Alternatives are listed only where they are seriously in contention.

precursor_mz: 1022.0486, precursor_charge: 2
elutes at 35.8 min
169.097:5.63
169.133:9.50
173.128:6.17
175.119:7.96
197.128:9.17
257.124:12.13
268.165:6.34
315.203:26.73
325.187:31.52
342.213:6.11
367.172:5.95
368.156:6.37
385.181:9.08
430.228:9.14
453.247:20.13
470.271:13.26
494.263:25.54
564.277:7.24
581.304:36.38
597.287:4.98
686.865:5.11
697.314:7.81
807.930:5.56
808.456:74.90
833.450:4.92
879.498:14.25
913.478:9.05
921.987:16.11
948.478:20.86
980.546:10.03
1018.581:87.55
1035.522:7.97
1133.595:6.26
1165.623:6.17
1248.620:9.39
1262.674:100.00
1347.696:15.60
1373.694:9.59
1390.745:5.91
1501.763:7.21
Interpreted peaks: 315.203 y3; 430.228 y4; 808.456 y8; 879.498 y9; 980.546 y10; 1165.623 y12; 1262.674 y13; 1390.745 y14; 921.987 y18(2+); 1373.694 y14-NH3; 686.865 y14-H2O(2+); 1501.763 y15-NH3; 913.478 y18-NH3(2+); 173.128 a2; 169.097 int AP; 169.133 int VP-CO; 197.128 int VP; 257.124 int QQ; 325.187 int PVQ; 385.181 int QQQ; 453.247 int PVQQ; 494.263 int PPALD; 581.304 int PVQQQ
ID: TVPVQQQPGQTAPPALDPAK (0.90)
Modified residues: none | Precursor error: +1.5 ppm | Explained intensity: 67% | Cleavages seen: 9 of 19 | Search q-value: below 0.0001 | Protein: Uncharacterized protein (FRAAL6236, Q0RCG5) | Location: 43-62 | Neutral mass: 2042.083 Da

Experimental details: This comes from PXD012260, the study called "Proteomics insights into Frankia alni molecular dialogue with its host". Sample species: Frankia alni ACN14a. Experimental condition: strain: ACN14a. The protease used was trypsin. The data come from Q Exactive.